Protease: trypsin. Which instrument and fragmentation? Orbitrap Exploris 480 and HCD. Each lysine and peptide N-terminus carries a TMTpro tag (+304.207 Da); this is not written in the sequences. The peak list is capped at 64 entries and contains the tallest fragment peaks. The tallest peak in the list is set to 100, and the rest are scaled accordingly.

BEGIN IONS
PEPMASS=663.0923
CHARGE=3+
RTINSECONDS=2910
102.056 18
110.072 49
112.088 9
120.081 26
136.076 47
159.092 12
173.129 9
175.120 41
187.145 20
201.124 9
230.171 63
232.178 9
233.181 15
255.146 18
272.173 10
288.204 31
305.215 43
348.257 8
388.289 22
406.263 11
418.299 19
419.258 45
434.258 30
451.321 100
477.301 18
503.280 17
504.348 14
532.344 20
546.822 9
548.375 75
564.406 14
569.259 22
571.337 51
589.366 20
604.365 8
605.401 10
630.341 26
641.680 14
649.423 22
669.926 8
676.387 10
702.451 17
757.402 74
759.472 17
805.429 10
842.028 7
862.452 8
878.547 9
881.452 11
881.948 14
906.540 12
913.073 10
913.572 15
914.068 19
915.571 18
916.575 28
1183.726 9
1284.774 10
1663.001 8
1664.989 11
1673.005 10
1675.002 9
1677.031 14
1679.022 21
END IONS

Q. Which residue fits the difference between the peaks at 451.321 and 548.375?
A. Delta = 97.054; match: proline (P) (residue mass 97.053).

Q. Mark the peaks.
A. 451.32: y1; 548.38: y2; 649.42: y3; 419.26: b1; 532.34: b2; 589.37: b3; 702.45: b4; 759.47: b5; 906.54: b6; 669.93: b7 2+; 504.35: a2; 878.55: a6; 120.08: imm. F; 305.22: tag ion

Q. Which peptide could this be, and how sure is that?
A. NIGLGFKTPK
Certainty: 0.99